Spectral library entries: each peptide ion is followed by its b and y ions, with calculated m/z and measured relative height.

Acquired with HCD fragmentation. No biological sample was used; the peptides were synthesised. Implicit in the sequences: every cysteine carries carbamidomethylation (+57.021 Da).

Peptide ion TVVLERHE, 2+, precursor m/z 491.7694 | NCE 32
148.060 2 y1+
201.123 41 b2+
285.119 3 y2+
300.192 8 b3+
342.177 4 y5++
391.711 19 y6++
441.220 9 y3+
570.263 22 y4+
683.347 53 y5+
698.420 4 b6+
782.416 100 y6+

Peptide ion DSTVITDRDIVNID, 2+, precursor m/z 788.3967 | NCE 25
247.129 51 y2+
304.114 22 b3+
361.172 24 y3+
403.182 44 b4+
460.240 12 y4+
502.238 6 b9++
516.266 14 b5+
558.780 12 b10++
608.314 25 b11++
617.314 5 b6+
665.336 53 b12++
721.878 59 b13++
959.479 10 y8+
1003.469 20 b9+
1060.527 47 y9+
1116.553 73 b10+
1173.611 54 y10+
1215.622 100 b11+
1272.679 7 y11+
1329.664 80 b12+

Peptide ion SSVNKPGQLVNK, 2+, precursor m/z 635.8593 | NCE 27
147.113 8 y1+
175.071 5 b2+
261.156 32 y2+
274.140 6 b3+
360.224 8 y3+
388.183 15 b4+
442.272 3 y8++
456.251 3 b9++
473.308 5 y4+
499.293 12 y9++
516.278 6 b5+
548.827 20 y10++
592.343 7 y11++
658.388 5 y6+
755.441 100 y7+
798.410 5 b8+
883.536 16 y8+
911.495 11 b9+
997.579 23 y9+
1010.563 20 b10+
1096.647 3 y10+
1124.606 9 b11+

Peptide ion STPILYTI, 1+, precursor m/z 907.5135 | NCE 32
189.087 7 b2+
233.150 41 y2+
286.140 39 b3+
396.213 8 y3+
399.224 100 b4+
512.308 51 b5+
675.371 11 b6+
719.434 42 y6+

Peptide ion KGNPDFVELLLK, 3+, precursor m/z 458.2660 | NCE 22
147.113 7 y1+
199.113 2 b4++
243.686 1 y4++
256.627 9 b5++
260.197 11 y2+
300.167 19 b3+
308.207 2 y5++
330.161 6 b6++
357.742 15 y6++
373.281 10 y3+
379.695 3 b7++
397.219 5 b4+
431.276 11 y7++
444.217 2 b8++
486.365 22 y4+
500.759 1 b9++
512.246 62 b5+
537.316 5 y9++
615.408 100 y5+
659.315 74 b6+
714.476 39 y6+
758.383 12 b7+
861.544 24 y7+
887.426 7 b8+
1000.510 3 b9+
1113.594 2 b10+

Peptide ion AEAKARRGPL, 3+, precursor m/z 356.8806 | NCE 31
201.087 8 b2+
229.155 5 y2+
299.693 3 y5++
335.211 5 y6++
399.259 12 y7++
434.777 100 y8++
499.299 72 y9++

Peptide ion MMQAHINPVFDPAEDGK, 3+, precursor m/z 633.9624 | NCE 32
147.113 3 y1+
204.134 10 y2+
263.088 6 b2+
308.650 12 y6++
319.161 14 y3+
356.667 1 b6++
391.147 2 b3+
413.689 31 b7++
448.204 10 y4+
462.215 22 b8++
511.749 2 b9++
519.241 7 y5+
537.759 3 y10++
599.243 8 b5+
616.294 100 y6+
712.327 9 b6+
719.852 2 y13++
731.321 14 y7+
755.370 2 y14++
819.400 2 y15++
826.370 59 b7+
878.389 46 y8+
884.920 4 y16++
923.423 1 b8+
977.457 3 y9+
1022.491 5 b9+
1074.510 7 y10+
1188.553 3 y11+